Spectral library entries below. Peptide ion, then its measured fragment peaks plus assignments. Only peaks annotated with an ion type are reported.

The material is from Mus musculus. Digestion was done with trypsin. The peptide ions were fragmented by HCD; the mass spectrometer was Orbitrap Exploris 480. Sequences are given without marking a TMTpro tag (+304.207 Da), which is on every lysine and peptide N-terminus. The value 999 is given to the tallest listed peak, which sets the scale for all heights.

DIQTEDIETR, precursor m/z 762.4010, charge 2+
175.120	345	y1
259.142	107	y2-17
276.169	949	y2
305.216	109	cleaved tag
343.198	41	internal IQT
346.127	43	internal TED
388.185	64	y3-17
405.212	77	y3
420.244	343	b1
472.240	43	internal IQTE
518.296	999	y4
533.329	159	b2
633.324	191	y5
661.391	197	b3
753.395	95	precursor-18^2
863.414	53	y7
891.478	52	b5
1006.508	470	b6
1104.560	691	y9
1119.590	94	b7
1248.637	120	b8
Confidence: 99%

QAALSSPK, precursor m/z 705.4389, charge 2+
305.216	599	cleaved tag
405.281	188	a1
433.276	889	b1
451.323	609	y1
504.313	609	b2
547.356	122	a3
548.377	999	y2
575.351	720	b3
617.397	97	y3-18
635.411	295	y3
688.437	615	b4
722.441	529	y4
757.457	185	b5-18
775.470	319	b5
835.527	247	y5
844.490	261	b6-18
862.503	423	b6
906.565	212	y6
977.603	220	y7
Confidence: 99%

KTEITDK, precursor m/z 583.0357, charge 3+
305.216	355	cleaved tag
369.265	128	b1^2
451.323	889	y1
484.310	475	b3^2
540.853	138	b4^2
566.351	209	y2
648.892	376	b6^2
667.399	620	y3
780.482	289	y4
967.613	143	b3
1010.577	999	y6
1296.776	106	b6
Confidence: 99%

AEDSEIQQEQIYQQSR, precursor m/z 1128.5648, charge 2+
175.120	875	y1
305.216	629	cleaved tag
376.254	538	b1
620.326	849	b3
681.336	586	y5
836.403	555	b5
922.481	294	y7
949.484	464	b6
1077.544	506	b7
1120.054	513	precursor-17^2
1179.585	559	y9
1307.642	317	y10
1420.718	365	y11
1636.803	999	y13
Confidence: 99%

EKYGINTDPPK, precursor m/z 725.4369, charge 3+
136.077	58	imm(Y)
274.692	29	y2^2
305.216	116	cleaved tag
323.219	84	y3^2
434.260	74	b1
451.323	353	y1
515.320	32	b3^2
543.830	83	b4^2
548.377	340	y2
600.372	46	b5^2
627.418	31	y3-18
645.431	999	y3
657.394	61	b6^2
756.925	29	b8-17^2
765.433	178	b8^2
765.934	225	b8^2+i
866.565	29	b2
1029.632	30	b3
1086.653	31	b4
1529.859	81	b8
1530.862	118	b8+i
Confidence: 90%